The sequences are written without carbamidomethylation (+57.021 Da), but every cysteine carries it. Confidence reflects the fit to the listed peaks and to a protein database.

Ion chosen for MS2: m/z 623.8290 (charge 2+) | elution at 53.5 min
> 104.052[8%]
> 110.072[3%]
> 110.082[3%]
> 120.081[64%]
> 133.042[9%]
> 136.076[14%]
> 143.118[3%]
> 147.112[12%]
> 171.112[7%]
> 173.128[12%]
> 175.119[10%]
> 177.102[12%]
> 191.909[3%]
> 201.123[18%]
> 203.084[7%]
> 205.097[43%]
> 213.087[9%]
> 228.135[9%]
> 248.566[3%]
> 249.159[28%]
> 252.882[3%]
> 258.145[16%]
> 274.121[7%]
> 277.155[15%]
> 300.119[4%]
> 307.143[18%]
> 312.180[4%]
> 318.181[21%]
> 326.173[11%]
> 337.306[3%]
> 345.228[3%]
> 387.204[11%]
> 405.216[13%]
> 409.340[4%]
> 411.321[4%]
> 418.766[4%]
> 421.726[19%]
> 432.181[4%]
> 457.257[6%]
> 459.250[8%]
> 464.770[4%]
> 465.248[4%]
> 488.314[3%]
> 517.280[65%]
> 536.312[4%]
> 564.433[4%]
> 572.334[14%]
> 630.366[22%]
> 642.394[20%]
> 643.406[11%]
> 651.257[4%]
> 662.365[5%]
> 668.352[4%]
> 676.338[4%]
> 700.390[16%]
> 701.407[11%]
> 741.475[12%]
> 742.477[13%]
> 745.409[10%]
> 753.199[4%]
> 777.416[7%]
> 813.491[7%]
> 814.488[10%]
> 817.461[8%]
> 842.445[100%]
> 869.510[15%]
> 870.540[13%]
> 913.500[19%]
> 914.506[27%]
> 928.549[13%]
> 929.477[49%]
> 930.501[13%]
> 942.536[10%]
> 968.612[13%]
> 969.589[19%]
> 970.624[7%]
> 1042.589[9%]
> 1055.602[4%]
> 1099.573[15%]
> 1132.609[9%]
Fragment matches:
147.112 y1
307.143 y2
517.280 y4
630.366 y5
842.445 y7
421.726 y7++
929.477 y8
465.248 y8++
1099.573 y10
205.097 b2
318.181 b3
405.216 b4
387.204 b4-H2O
177.102 a2
143.118 internal GL-CO
171.112 internal GL
173.128 internal LS-CO
201.123 internal LS
213.087 internal PD
258.145 internal GLS
274.121 internal IC
300.119 internal SPD
326.173 internal PDL
536.312 internal PDLPI
120.081 immonium F
133.042 immonium C(cam)
Match: FGLSPDLPICK, probability 0.99
Modified residues: only the fixed ones
Elemental formula: C57H91N13O16S
Explained intensity: 54%
Bonds covered: 8 of 10
Taxon: Homo sapiens
Order taken from the database: P5-D6, P8-I9

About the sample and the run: Derived from Homo sapiens. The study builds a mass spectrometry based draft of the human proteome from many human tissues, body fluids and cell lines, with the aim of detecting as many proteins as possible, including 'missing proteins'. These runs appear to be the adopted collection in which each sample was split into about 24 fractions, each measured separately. The fragmentation method was HCD.